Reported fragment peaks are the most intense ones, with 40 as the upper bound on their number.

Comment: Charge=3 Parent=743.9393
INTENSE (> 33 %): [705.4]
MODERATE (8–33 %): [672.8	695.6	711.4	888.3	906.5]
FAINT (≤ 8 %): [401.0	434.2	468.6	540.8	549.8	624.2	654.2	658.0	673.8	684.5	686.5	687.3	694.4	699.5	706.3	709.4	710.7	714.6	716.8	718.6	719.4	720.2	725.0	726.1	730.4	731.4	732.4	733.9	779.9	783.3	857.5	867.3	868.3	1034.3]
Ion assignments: 711.4 is p-H3PO4^3 | 906.5 is y_14^2 | 888.3 is a_7 | 468.6 is y_8-H3PO4^2 | 867.3 is y_7 | 1034.3 is y_8 | 549.8 is b_9-H3PO4^2 | 730.4 is b_12-H3PO4^2 | 654.2 is b_5-H2O | 868.3 is y_7+i | 401.0 is b_3-H2O
ID: EEC(+57.02)PRPM(+15.99)S(+79.97)IS(+79.97)PPDFS(+79.97)PK
Conf.: probable
Next best: none
PTMs: carbamidomethylation on C3, oxidation on M7, phosphorylation on S8, phosphorylation on S10 and phosphorylation on S15
Chemical formula: C85H135N22O38P3S2
Mass error: -0.1 ppm
Share of listed intensity explained: 23%
Source protein: Microtubule-associated protein 1B (Map1b, P14873)
Protein positions: 1607-1623
Taxon: Mus musculus
Residues the ladder does not order: E1-C3, P4-I9, P11-K17

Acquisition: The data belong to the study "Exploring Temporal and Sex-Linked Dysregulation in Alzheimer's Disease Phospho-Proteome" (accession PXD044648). Material from Mus musculus was analysed. Peptides were produced with trypsin as the protease. Acquisition: CID on LTQ Orbitrap Elite. Fragment tolerance: 0.5 m/z.